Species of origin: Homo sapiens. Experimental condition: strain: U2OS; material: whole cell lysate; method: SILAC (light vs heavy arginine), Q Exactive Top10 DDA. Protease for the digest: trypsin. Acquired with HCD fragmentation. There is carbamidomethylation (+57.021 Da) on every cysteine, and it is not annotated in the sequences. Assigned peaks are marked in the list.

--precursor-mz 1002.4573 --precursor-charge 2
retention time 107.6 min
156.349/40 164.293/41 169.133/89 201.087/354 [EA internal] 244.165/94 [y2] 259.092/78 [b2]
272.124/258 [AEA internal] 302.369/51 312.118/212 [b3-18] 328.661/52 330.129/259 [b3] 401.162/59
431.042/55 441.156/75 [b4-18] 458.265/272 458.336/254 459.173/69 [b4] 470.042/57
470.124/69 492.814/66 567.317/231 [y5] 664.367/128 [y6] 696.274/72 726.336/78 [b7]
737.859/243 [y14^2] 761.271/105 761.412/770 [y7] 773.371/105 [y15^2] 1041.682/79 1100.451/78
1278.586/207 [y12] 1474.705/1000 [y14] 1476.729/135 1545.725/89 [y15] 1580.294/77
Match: EEAEAPVEDGSQ[+0.9840]PPPPEPK 99%
Modified residues: deamidation on Q12
Molecular formula: C86H130N20O35
Calculated mass: 2002.9007 Da
Precursor mass error: -0.3 ppm
Bond coverage: 9 of 18
Protein's organism: Homo sapiens
Residues whose order the peaks leave open: P6-V7, E8-Q12, P15-E17, P18-K19